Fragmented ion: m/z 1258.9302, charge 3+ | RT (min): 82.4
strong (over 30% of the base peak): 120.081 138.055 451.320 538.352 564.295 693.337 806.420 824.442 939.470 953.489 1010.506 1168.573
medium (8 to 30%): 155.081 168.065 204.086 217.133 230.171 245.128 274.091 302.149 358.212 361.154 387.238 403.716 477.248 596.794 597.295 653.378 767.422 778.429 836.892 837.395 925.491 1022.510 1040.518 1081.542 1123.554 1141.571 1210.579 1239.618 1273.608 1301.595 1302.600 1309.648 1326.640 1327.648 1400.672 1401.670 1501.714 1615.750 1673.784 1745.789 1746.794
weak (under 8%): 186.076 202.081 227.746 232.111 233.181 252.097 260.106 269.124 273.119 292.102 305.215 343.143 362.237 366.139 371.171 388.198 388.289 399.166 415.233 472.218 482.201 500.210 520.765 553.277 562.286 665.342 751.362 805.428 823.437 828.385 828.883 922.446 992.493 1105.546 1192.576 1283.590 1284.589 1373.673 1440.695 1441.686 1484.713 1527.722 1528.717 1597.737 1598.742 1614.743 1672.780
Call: (tmtpro)-GSDELFSTC(cam)VTNGPFIMSSNSASAAN(deam)GNDSK(tmtpro) - very high
PTMs: a TMTpro tag on the N-terminus, carbamidomethylation on C9, deamidation on N26 and a TMTpro tag on K31
Calculated monoisotopic mass: 3773.7646 Da
Precursor mass error: +1.1 ppm
Matched intensity: 77%
Taxon: Homo sapiens
Measured neutral mass: 3773.769 Da
Residues the ladder does not order: S2-D3, P14-I16
Ions assigned:
  120.081 immonium F
  155.081 int. GP
  202.081 int. SN
  217.133 int. PF-CO
  232.111 int. C(cam)V-CO
  245.128 int. PF
  260.106 int. C(cam)V
  269.124 int. NGP
  273.119 int. TNG
  302.149 int. GPF
  305.215 cleaved tag
  343.143 int. TC(cam)V-H2O
  358.212 int. PFI
  361.154 int. TC(cam)V
  362.237 b(1)
  403.716 y(5)-H2O 2+
  415.233 int. GPFI
  451.320 y(1)
  538.352 y(2)
  564.295 b(3)
  653.378 y(3)
  665.342 a(4)
  693.337 b(4)
  767.422 y(4)
  778.429 a(5)
  806.420 b(5)
  824.442 y(5)
  922.446 y(6)-NH3
  925.491 a(6)
  939.470 y(6)
  953.489 b(6)
  992.493 y(7)-H2O
  1010.506 y(7)
  1022.510 b(7)-H2O
  1040.518 b(7)
  1081.542 y(8)
  1123.554 b(8)-H2O
  1141.571 b(8)
  1168.573 y(9)
  1239.618 y(10)
  1273.608 a(9)
  1283.590 b(9)-H2O
  1284.589 b(9)-H2O isotope
  1301.595 b(9)
  1302.600 b(9) isotope
  1326.640 y(11)
  1327.648 y(11) isotope
  1400.672 b(10)
  1401.670 b(10) isotope
  1440.695 y(12)
  1441.686 y(12) isotope
  1501.714 b(11)
  1527.722 y(13)
  1528.717 y(13) isotope
  1597.737 b(12)-H2O
  1598.742 b(12)-NH3
  1614.743 y(14)
  1615.750 b(12)
  1672.780 b(13)
  1673.784 b(13) isotope
  1745.789 y(15)
  1746.794 y(15) isotope

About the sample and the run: The sample is from Homo sapiens. Recorded for this sample: material: cells. Cleaved with trypsin. The fragmentation method was HCD.